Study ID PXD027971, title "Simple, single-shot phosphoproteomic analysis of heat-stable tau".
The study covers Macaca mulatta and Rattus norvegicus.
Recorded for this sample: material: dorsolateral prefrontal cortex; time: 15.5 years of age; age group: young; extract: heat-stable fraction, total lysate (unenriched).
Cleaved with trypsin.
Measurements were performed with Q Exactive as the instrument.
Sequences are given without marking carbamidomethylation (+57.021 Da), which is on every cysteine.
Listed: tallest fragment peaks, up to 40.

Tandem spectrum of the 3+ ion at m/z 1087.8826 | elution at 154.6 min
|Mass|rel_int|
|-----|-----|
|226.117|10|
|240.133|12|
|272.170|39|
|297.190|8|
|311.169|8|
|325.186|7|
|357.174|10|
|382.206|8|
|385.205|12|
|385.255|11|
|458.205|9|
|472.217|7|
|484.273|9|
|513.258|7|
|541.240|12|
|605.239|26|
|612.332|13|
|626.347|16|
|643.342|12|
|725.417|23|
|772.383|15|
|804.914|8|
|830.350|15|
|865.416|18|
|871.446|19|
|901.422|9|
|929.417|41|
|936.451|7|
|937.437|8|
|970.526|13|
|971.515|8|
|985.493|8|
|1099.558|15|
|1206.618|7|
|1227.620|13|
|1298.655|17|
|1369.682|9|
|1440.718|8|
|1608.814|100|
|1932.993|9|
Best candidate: IQDVGLVPM(+15.99)GGVM(+15.99)PGAVPAAAAQEVVEEEIPR, almost certain
Modified residues: oxidation on M9 and oxidation on M13; Chemical formula: C141H233N37O47S2; Calculated mass: 3260.6421 Da; Matched intensity: 72%; Cleavages seen: 17 of 31; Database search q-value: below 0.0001
Annotated peaks:
226.117 → int PGA
240.133 → int PAA
272.170 → y2
311.169 → int PAAA
325.186 → int PGAV
357.174 → b3
382.206 → int PAAAA
385.205 → int DVGL
385.255 → y3
458.205 → int PM(+15.99)GGV
513.258 → b5
605.239 → int PM(+15.99)GGVM(+15.99)
626.347 → b6
643.342 → y5
725.417 → b7
772.383 → y6
804.914 → y15++
871.446 → y7
970.526 → y8
1099.558 → y9
1227.620 → y10
1298.655 → y11
1369.682 → y12
1440.718 → y13
1608.814 → y15
1932.993 → y19